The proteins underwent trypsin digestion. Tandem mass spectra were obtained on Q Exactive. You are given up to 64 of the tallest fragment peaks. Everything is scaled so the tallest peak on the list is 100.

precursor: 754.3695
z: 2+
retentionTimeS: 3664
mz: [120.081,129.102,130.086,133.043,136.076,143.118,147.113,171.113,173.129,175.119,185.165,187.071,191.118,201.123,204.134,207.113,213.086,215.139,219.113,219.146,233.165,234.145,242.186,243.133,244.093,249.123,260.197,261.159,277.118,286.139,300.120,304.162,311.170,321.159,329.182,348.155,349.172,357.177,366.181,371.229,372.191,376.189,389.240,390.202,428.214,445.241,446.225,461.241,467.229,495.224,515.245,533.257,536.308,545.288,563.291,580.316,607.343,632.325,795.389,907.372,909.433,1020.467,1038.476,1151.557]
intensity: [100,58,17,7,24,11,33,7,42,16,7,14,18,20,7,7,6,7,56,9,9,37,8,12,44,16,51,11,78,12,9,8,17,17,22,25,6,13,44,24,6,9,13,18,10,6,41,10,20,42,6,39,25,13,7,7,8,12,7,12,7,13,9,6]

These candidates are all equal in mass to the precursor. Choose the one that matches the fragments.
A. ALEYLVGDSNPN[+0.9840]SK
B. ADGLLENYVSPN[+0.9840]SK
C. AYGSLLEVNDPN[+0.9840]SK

Answer: B, ADGLLENYVSPN[+0.9840]SK.

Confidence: 99%
Assignments:
ion	m/z
y1-H2O+	129.10
b3+	244.09
y4+	446.23
y5+	533.26
y2+	234.15
y1+	147.11
imm. Y	136.08
a4+	329.18
y1-NH3+	130.09
b2+	187.07
b4+	357.18
y9-H2O+	1020.47
internal DGL	286.14
y6+	632.33
y4-H2O+	428.21
internal SPN[+0.9840]	300.12
y9+	1038.48
y7+	795.39
y8+	909.43
y10+	1151.56
y5-H2O+	515.25
y3+	349.17